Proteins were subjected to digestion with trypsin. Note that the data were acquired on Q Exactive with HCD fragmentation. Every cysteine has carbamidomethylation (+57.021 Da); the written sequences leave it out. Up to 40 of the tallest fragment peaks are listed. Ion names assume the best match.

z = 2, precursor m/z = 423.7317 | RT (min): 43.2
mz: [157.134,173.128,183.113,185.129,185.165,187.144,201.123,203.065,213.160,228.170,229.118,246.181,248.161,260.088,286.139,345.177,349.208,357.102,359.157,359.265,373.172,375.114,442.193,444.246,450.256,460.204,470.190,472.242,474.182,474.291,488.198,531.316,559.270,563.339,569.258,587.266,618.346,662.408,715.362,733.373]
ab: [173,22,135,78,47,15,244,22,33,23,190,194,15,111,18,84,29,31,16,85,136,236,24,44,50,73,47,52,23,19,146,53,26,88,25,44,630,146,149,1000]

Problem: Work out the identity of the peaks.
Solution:
internal IV-CO 185.17
a2 201.12
internal DS 203.07
internal IV 213.16
y2-H2O 228.17
b2 229.12
y2 246.18
internal DSG 260.09
internal GDI 286.14
a4 345.18
y3 359.27
b4 373.17
internal DSGD 375.11
a5 460.20
b5-H2O 470.19
y4 474.29
b5 488.20
y5 531.32
y6 618.35
y7-H2O 715.36
y7 733.37

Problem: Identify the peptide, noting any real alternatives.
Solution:
  IDSGDIVK, 99%

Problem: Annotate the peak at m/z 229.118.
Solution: Ion: b2. m/z: 229.118. Corresponds to the first 2 residues (ID), charge 1+.

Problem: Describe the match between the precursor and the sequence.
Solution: The m/z should be 423.7320 in theory, so the error is -0.7 ppm.

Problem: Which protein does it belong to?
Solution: Nicotinate phosphoribosyltransferase (aq_1056, O67155), residues 253 to 260.